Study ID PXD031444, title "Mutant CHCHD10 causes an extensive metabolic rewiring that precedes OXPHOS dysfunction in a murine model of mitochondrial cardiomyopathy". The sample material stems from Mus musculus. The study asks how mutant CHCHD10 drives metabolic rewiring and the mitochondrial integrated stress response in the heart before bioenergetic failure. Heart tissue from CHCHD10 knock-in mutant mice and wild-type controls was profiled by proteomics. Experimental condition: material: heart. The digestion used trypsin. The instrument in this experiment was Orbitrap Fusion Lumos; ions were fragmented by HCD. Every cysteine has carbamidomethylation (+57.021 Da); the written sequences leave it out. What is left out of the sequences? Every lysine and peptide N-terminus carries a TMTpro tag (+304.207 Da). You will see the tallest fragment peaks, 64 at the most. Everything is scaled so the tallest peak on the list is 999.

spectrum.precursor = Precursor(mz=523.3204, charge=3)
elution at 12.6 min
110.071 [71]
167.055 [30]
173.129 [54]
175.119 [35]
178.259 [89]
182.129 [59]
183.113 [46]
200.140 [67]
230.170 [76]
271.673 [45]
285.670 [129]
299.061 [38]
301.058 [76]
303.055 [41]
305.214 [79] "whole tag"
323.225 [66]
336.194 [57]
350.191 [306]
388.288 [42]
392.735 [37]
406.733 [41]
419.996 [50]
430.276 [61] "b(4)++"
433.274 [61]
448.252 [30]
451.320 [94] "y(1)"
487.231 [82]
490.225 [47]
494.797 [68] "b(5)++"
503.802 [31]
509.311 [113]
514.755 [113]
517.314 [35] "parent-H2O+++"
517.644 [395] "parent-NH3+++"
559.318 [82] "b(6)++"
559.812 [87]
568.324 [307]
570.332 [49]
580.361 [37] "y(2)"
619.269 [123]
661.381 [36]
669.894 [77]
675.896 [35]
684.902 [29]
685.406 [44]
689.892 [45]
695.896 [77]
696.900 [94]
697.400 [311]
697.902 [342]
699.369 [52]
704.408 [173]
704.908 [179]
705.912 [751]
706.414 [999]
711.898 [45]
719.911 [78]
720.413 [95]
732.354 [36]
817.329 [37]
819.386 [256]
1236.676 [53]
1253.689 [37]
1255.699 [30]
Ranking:
- RRIEEEK, probability 0.45
- RRLEEEK, probability 0.45
- another sequence or form, probability 0.10
The I/L forms fit the peaks equally well.
Measured neutral mass: 1566.939 Da